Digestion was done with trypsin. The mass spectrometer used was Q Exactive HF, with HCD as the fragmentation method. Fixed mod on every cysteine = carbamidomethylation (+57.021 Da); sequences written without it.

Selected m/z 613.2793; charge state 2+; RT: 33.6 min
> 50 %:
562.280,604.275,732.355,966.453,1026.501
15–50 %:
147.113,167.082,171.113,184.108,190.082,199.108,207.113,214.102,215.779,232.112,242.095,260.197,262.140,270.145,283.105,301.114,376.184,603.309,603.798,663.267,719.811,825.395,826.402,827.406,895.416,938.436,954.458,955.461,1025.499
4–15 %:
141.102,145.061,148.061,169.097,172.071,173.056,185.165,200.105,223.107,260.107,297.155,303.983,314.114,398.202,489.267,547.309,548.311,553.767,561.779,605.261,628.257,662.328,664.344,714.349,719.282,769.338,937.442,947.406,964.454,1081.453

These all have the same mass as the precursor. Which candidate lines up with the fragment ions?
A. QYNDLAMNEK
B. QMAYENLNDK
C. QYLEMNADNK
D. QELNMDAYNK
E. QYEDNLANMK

Answer B: QMAYENLNDK. b and y ions matched in the spectrum: 1 for A, 9 for B, 2 for C, 1 for D and 1 for E.

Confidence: confident, 99%
Fragment assignments: 147.113 y1 | 262.140 y2 | 376.184 y3 | 489.267 y4 | 603.309 y5 | 732.355 y6 | 895.416 y7 | 966.453 y8 | 260.107 b2 | 714.349 y6-H2O | 242.095 b2-H2O | 314.114 b3-NH3 | 719.282 b6-H2O | 232.112 a2 | 604.275 p-H2O^2+
Probably co-isolated: TPAQYDASELK, 2+, precursor 611.80. Ions: 199.108 b2 | 260.197 y2 | 270.145 b3 | 398.202 b4 | 547.309 y5 | 825.395 y7